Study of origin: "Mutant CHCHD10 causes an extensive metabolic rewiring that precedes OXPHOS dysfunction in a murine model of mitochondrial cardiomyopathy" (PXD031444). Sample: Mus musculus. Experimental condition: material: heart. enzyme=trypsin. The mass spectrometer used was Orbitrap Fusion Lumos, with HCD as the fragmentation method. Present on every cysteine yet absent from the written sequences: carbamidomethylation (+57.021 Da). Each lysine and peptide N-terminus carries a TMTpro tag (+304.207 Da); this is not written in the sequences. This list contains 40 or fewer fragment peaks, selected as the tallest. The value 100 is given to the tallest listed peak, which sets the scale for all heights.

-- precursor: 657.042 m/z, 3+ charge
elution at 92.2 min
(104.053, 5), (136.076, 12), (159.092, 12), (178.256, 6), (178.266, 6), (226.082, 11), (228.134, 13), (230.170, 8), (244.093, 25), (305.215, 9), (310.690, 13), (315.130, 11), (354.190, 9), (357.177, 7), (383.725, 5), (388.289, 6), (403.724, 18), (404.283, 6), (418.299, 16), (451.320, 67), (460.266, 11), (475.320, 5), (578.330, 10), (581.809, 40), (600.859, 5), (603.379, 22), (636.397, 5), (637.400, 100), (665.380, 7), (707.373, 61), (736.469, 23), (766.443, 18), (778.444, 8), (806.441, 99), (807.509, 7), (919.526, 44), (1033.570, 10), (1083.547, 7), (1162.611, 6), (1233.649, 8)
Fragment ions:
451.320,y1
637.400,y2
736.469,y3
807.509,y4
418.299,b1
578.330,b2
707.373,b3
806.441,b4
919.526,b5
1033.570,b6
1162.611,b7
1233.649,b8
310.690,y2-NH3²⁺
460.266,y5-NH3²⁺
778.444,a4
226.082,NE-H2O internal
228.134,IN internal
244.093,NE internal
315.130,NEA internal
357.177,INE internal
159.092,immonium W
305.215,tag ion
What it could be:
1) ICEVINEAVWK, secure
Modified residues: only the fixed ones
Elemental formula: C77[13C]14H147N17[15N]4O24S
Matched intensity: 75%
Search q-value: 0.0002
Protein's organism: Mus musculus
Precursor neutral mass: 1968.104 Da